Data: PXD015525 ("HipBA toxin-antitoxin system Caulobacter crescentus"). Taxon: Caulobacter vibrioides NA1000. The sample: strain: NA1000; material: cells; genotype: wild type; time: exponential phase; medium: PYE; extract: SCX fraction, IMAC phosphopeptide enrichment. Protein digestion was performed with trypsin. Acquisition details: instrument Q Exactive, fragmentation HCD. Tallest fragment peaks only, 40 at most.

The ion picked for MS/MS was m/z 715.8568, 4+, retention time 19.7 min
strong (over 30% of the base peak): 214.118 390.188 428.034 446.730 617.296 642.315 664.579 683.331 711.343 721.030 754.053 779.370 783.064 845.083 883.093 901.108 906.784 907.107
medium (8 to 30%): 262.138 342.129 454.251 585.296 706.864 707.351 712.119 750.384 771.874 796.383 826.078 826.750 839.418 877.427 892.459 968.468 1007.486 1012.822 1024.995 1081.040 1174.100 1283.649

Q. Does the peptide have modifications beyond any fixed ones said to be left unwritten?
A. Negative.

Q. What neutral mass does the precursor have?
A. 2859.398 Da. Working: subtract the proton mass 1.00728 from the m/z, then multiply by 4.

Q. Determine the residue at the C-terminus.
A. It is arginine (R).

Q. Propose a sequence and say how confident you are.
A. AAANGESVILVREETSPEDIHGMHAAR (prob. 99%)

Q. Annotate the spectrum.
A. 454.251: y4, 585.296: y5, 642.315: y6, 779.370: y7, 390.188: y7(2+), 892.459: y8, 446.730: y8(2+), 1007.486: y9, 617.296: y11(2+), 711.343: y13(2+), 683.331: y18(3+), 1081.040: y19(2+), 721.030: y19(3+), 754.053: y20(3+), 1174.100: y21(2+), 783.064: y21(3+), 826.078: y22(3+), 845.083: y23(3+), 883.093: y24(3+), 906.784: y25(3+), 214.118: b3, 796.383: b9-17, 342.129: int(PED)

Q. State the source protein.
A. Pyruvate, phosphate dikinase (CCNA_01538, A0A0H3C7L8), residues 437 to 463.

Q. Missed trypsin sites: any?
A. Yes, 1; the enzyme did not cut after R12.

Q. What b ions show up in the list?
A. b3.